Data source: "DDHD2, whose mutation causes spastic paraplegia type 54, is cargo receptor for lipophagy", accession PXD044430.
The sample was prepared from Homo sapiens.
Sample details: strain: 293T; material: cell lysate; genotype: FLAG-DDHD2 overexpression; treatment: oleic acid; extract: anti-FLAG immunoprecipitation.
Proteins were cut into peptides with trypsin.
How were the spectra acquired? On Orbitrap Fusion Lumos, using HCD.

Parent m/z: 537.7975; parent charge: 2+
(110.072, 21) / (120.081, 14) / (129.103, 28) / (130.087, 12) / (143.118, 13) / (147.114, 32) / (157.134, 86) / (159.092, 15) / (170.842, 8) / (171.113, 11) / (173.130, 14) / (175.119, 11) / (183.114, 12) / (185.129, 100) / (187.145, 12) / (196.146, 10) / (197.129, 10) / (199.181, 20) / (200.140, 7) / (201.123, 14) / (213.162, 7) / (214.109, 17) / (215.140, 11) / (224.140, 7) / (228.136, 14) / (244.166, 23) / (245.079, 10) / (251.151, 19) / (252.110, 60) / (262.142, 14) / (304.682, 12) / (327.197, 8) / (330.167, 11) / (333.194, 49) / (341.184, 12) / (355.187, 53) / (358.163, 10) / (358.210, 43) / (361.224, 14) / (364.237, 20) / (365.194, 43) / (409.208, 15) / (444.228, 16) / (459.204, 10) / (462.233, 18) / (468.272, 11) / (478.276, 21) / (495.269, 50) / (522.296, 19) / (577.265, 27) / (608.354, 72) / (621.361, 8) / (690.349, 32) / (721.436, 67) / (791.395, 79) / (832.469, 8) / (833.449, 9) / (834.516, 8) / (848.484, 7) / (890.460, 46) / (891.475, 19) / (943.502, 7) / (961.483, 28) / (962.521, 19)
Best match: LAVTLDEWK (99%)
Mods: none | Calculated monoisotopic mass: 1073.5757 Da | Mass error: +4.4 ppm | Intensity explained: 38% | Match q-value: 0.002 | Protein's organism: Homo sapiens | Neutral mass: 1073.580 Da | Specificity: one end was not made by the enzyme | Order not fixed by the main ion series: L1-A2
Annotated peaks: {"y1-H2O": 129.10, "y1-NH3": 130.09, "y1": 147.11, "a2": 157.13, "imm. W": 159.09, "b2": 185.13, "int(TLD)": 330.17, "y2": 333.19, "int(LDE)": 358.16, "y3-H2O": 444.23, "y3": 462.23, "y4": 577.27, "y5": 690.35, "y6": 791.40, "y7": 890.46, "y8-H2O": 943.50}